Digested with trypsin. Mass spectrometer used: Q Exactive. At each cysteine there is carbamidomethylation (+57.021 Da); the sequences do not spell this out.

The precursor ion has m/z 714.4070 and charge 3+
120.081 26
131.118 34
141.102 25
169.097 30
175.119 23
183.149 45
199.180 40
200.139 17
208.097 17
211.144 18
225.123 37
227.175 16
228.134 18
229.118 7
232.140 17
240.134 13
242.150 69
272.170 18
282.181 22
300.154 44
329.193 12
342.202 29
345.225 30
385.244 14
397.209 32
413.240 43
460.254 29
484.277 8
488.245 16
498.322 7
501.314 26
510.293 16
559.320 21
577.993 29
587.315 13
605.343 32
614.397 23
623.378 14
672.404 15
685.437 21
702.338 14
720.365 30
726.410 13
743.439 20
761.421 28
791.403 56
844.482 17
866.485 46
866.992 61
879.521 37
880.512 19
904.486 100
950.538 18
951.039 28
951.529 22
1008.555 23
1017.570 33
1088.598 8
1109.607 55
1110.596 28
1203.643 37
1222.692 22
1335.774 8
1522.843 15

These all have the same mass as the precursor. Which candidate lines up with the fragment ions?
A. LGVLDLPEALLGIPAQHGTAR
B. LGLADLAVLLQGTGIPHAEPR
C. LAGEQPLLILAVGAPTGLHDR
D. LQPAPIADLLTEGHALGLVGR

D
Matching b and y ions: 2 for A, 2 for B, 3 for C and 14 for D.

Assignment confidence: 0.99
Identified fragments: 175.12 = y1; 225.12 = b2-NH3; 232.14 = y2; 242.15 = b2; 282.18 = internal API; 300.15 = internal IAD; 342.20 = internal DLL; 397.21 = internal PIAD; 413.24 = internal IADL; 501.31 = y5; 510.29 = internal PIADL; 614.40 = y6; 623.38 = internal PIADLL; 685.44 = y7; 761.42 = y15^2; 866.49 = y17^2; 866.99 = y17^2+i; 879.52 = y9; 880.51 = y9+i; 950.54 = y19^2; 951.04 = y19^2+i; 951.53 = y19^2+2i; 1008.56 = y10; 1109.61 = y11; 1110.60 = y11+i; 1222.69 = y12; 1335.77 = y13